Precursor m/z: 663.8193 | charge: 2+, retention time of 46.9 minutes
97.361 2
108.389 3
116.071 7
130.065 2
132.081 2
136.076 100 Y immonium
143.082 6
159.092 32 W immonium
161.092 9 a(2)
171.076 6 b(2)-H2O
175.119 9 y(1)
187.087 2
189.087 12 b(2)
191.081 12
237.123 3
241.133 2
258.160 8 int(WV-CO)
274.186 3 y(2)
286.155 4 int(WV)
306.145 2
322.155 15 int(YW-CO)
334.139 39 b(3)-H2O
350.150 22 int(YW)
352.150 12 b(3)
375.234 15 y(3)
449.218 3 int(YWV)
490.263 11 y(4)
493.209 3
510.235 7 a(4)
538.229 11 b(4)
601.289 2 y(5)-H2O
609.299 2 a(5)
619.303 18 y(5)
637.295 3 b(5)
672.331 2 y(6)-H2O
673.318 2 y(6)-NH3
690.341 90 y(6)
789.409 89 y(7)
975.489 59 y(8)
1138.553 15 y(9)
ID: STYWVAEDTVR [near certain]
Molecular formula: C59H87N15O20 | Explained intensity: 93% | Organism: Paracoccus denitrificans

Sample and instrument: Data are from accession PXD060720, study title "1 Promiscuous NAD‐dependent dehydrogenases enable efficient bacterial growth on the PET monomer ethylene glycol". In terms of species, the sample is from Paracoccus denitrificans SD1. Experimental condition: material: cells. Proteolysis: trypsin. Spectra from Orbitrap Exploris 480, fragmentation method HCD.